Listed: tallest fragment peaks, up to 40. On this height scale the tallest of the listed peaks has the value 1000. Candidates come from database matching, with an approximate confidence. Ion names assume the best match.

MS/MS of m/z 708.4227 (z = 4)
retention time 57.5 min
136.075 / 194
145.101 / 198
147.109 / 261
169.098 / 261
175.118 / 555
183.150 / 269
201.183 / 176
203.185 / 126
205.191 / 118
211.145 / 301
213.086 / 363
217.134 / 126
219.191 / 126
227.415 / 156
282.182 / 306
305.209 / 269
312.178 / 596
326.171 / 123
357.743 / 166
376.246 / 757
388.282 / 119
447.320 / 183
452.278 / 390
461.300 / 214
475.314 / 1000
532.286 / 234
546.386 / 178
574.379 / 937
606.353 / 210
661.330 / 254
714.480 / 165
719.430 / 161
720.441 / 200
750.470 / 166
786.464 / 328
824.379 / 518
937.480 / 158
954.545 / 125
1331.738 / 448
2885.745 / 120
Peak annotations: 175.118 (y(1)) | 532.286 (y(5)) | 661.330 (y(6)) | 824.379 (y(7)) | 937.480 (y(8)) | 1331.738 (y(12)) | 376.246 (b(1)) | 475.314 (b(2)) | 574.379 (b(3)) | 786.464 (b(5)) | 954.545 (b(7)) | 750.470 (b(9)^2) | 447.320 (a(2)) | 546.386 (a(3)) | 169.098 (internal PA) | 183.150 (internal PL-CO) | 211.145 (internal PL) | 213.086 (internal PD) | 282.182 (internal PAL) | 714.480 (internal PALK[iTRAQ8plex]) | 136.075 (immonium Y) | 305.209 (whole tag)
ID: [iTRAQ8plex]-AVVPDPALK[iTRAQ8plex]PLALLYEQAASR
Match probability: 99%
Not ruled out: n/a
Modified residues: an iTRAQ 8-plex tag on the N-terminus and an iTRAQ 8-plex tag on K9
Chemical formula: C116[13C]14H216N32[15N]2O35
Intensity explained: 69%
Cleavages seen: 11 of 20
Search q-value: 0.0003
Residues the ladder does not order: P4-D5, P6-A7, L8-K9, P10-L13, Q17-S20

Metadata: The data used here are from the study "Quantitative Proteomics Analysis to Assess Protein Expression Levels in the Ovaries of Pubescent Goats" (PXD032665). The sample was taken from Capra hircus. Peptides were generated by digestion with trypsin. Acquisition instrument: Q Exactive HF.